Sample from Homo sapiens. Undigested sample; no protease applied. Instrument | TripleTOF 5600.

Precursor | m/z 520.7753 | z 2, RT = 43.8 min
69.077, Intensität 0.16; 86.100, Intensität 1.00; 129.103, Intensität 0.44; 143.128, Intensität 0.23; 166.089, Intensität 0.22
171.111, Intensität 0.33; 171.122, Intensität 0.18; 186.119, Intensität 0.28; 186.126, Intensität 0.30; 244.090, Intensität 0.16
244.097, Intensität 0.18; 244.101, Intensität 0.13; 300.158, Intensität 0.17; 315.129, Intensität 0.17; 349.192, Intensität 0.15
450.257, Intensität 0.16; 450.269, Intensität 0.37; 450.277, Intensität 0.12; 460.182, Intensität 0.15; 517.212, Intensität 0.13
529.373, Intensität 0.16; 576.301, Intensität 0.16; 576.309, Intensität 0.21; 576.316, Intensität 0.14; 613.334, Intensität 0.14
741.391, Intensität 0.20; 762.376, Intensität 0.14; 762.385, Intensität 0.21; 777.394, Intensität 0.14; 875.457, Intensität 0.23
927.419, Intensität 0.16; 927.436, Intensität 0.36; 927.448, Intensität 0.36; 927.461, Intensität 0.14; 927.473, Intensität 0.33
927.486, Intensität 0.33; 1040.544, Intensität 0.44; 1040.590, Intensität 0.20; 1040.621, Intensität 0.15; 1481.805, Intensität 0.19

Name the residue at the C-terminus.
That is phenylalanine (F).

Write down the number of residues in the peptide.
10 residues.

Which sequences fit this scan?
IGEGAYGKVF [99%]

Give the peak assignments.
166.089 y1, 171.111 b2, 300.158 b3, 450.269 y4, 613.334 y5, 741.391 y7, 875.457 b9, 927.461 y9, 1040.544 precursor

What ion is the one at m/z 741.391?
That's y7 at m/z 741.391, in other words the last 7 residues (GAYGKVF), charge 1+.

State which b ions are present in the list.
b2, b3 and b9.

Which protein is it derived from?
Cyclin-dependent kinase 6 (CDK6, Q00534), residues 19 to 28.

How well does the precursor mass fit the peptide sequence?
theoretical_mz=520.7742; error=+2.1 ppm.